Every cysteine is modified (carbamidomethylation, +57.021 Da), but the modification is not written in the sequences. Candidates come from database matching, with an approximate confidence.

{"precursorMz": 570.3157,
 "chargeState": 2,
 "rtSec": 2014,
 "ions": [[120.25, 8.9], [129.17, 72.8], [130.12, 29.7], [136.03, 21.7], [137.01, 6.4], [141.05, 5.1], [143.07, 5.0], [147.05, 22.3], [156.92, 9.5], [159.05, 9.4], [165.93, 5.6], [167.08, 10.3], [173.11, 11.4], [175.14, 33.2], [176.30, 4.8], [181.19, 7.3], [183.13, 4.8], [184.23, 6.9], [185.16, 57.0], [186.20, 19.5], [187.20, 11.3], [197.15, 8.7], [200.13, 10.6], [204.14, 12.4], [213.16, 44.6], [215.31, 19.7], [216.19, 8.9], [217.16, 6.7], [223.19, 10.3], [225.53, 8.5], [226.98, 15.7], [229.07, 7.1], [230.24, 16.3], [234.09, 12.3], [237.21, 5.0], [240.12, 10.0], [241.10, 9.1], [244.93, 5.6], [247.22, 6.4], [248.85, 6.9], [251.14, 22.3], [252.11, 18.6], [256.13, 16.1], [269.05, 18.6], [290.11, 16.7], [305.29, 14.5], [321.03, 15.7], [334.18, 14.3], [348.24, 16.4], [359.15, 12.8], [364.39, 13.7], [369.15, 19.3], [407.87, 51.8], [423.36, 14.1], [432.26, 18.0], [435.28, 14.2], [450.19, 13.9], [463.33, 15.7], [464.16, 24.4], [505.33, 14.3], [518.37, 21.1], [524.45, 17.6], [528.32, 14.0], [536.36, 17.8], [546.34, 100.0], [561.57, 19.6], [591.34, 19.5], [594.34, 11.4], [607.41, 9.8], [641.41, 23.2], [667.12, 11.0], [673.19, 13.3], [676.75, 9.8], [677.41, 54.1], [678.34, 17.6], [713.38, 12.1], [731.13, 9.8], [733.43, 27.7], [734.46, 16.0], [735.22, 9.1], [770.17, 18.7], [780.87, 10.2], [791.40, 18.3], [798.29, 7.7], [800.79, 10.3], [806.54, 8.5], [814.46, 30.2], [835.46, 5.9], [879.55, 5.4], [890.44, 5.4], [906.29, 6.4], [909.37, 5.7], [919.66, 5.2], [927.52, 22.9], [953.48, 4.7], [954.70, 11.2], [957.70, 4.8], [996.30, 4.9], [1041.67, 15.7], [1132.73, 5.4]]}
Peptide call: VLLHMPTGSGK - 0.99
Chemical formula: C50H86N14O14S
Theoretical neutral mass: 1138.6169 Da
Bonds covered: 7 of 10
Protein: Type III restriction enzyme (MSMEI_1204, I7F7X4)
Protein's organism: Mycolicibacterium smegmatis
Residues whose order the peaks leave open: V1-L2, P6-T7, G8-S9
Peak labels:
147.05  y1
204.14  y2
348.24  y4
546.34  y6
677.41  y7
814.46  y8
407.87  y8^2+
927.52  y9
213.16  b2
463.33  b4
594.34  b5
129.17  y1-18
432.26  y5-17
528.32  y6-18
185.16  a2
435.28  a4
561.57  precursor-18^2+
678.34  y7 iso1

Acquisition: Sample: Mycolicibacterium smegmatis. The sample: material: whole cells; medium: Middlebrook 7H9; time: mid-exponential phase (OD600 0.8); genotype: wild type. The proteins were cleaved with trypsin. Measurements were performed with Orbitrap Fusion as the instrument. Low-resolution MS/MS; allow 0.5 m/z on fragment masses.